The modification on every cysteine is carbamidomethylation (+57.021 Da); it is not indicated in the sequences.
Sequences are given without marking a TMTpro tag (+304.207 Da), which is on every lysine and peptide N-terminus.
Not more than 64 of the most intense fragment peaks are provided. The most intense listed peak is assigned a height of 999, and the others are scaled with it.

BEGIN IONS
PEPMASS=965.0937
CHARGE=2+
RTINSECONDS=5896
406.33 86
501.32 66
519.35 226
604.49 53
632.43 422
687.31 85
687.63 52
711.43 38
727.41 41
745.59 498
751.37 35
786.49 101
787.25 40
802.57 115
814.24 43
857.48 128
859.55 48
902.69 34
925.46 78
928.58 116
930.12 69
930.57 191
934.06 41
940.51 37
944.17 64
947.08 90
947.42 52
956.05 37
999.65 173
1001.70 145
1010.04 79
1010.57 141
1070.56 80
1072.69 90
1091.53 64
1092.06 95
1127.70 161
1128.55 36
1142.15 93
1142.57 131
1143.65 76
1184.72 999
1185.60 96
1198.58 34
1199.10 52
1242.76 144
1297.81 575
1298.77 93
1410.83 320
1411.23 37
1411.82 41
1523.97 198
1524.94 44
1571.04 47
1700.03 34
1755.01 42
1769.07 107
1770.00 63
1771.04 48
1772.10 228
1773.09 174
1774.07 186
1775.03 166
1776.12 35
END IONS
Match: TLLIGGAAAAVGTAVLAR - high
Monoisotopic mass: 1928.1743 Da
Cleavages seen: 13 of 17
Protein: N-acetylmuramoyl-L-alanine amidase (KY5_5644c, A0A291QGD0)
Explained peaks:
1184.72 y14
1297.81 y15
745.59 b4
632.43 b3
1410.83 y16
519.35 b2
1523.97 y17
930.57 b7
999.65 y11
1127.70 y13
1001.70 b8
1242.76 b11
857.48 y9
928.58 y10
802.57 b5
786.49 y8
1185.60 y14 iso1
1298.77 y15 iso1
1072.69 b9
406.33 b1
687.31 y7
1070.56 y12
501.32 b2-H2O
604.49 a3
859.55 b6
1571.04 b15
1524.94 y17 iso1
1755.01 b17
727.41 b4-H2O
956.05 prec-H2O²⁺
1128.55 y13 iso1
902.69 a7

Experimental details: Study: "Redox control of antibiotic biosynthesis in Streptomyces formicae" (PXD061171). Sample source (organism): Streptomyces formicae. The sample: material: whole-cell biomass; medium: SFM agar; time: 5 days growth. The digestion used trypsin. Peptides were fragmented with CID and the spectra were recorded on Orbitrap Eclipse. Fragment m/z values are accurate only to about 0.5.